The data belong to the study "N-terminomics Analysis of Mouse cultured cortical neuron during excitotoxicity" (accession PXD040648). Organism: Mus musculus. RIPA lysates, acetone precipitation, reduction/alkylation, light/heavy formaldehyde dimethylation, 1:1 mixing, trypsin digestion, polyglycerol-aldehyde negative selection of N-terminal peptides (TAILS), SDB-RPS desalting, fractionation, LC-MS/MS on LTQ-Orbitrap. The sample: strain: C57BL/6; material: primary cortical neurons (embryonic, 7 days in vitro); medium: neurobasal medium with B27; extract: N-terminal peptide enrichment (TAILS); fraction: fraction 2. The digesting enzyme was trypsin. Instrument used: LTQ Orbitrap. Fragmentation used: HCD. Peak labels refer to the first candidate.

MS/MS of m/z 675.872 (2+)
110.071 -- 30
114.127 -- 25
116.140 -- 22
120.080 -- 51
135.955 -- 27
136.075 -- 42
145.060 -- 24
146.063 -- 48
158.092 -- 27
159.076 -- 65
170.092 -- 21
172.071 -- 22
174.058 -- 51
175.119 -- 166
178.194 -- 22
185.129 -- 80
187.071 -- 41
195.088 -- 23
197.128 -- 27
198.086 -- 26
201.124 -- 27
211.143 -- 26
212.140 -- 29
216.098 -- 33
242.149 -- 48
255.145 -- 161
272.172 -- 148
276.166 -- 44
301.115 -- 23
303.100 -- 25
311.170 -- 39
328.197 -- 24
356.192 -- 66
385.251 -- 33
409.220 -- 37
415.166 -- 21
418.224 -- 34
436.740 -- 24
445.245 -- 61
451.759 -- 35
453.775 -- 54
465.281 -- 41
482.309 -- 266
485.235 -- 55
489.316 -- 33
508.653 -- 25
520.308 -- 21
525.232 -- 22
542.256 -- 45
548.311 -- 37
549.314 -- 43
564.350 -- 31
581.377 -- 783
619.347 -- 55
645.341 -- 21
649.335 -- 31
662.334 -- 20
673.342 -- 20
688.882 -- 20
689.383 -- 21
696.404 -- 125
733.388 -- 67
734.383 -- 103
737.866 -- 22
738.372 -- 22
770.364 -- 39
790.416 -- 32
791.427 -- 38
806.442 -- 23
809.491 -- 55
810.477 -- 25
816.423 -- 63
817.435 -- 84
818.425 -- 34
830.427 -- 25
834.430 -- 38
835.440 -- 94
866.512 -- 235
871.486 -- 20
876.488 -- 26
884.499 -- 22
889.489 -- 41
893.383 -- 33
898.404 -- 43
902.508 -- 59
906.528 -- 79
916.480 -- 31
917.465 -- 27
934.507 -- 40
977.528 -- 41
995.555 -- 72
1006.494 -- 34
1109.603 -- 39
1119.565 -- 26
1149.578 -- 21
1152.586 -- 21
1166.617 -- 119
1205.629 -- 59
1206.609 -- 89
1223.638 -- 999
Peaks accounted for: -
Suggested sequence: no confident match
Measured neutral mass: 1349.729 Da